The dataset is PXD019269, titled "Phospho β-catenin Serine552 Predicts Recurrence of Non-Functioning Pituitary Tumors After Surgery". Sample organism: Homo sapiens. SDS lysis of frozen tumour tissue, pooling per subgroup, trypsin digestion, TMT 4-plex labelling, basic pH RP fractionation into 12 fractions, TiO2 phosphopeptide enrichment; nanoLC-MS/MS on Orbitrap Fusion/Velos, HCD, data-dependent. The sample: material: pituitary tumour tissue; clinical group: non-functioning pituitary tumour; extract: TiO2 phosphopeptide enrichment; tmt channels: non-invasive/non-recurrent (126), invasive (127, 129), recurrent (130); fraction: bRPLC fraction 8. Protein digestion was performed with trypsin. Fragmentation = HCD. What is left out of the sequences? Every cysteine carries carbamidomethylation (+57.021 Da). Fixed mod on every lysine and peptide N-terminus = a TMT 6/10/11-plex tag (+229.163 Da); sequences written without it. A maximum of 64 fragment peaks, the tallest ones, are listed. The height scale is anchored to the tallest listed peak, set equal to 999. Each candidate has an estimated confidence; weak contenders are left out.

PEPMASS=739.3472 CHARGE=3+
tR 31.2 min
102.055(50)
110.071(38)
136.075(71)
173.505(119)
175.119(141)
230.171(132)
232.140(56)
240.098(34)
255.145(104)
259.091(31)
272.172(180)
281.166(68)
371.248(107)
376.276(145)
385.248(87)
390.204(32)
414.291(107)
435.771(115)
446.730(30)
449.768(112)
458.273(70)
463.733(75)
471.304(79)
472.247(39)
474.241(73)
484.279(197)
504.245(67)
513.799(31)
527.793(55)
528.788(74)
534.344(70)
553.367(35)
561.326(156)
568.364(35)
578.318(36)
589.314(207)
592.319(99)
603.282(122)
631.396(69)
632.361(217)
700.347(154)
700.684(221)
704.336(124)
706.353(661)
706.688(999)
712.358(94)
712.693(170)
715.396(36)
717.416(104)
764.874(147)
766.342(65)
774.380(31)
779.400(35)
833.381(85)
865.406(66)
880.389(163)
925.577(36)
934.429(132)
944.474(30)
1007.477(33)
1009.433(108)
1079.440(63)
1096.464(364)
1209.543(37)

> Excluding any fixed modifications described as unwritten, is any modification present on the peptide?
Yes. Modification entry: oxidation on M3 and oxidation on M5.

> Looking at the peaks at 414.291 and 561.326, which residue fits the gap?
Gap of 147.035 observed, consistent with residue mass 147.035 for methionine (M) with oxidation.

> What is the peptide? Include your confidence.
1. ALM(ox)AM(ox)NNLSENYENQGR, 0.99

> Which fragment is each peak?
102.055 immonium E, 136.075 immonium Y, 175.119 y(1), 230.171 intact tag, 232.140 y(2), 414.291 b(2), 474.241 y(4), 561.326 b(3), 568.364 b(4)-CH4SO, 603.282 y(5), 632.361 b(4), 715.396 b(5)-CH4SO, 766.342 y(6), 779.400 b(5), 880.389 y(7), 1007.477 b(7), 1009.433 y(8), 1079.440 y(9)-NH3, 1096.464 y(9), 1209.543 y(10)

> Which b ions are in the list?
b2, b3, b4, b5 and b7.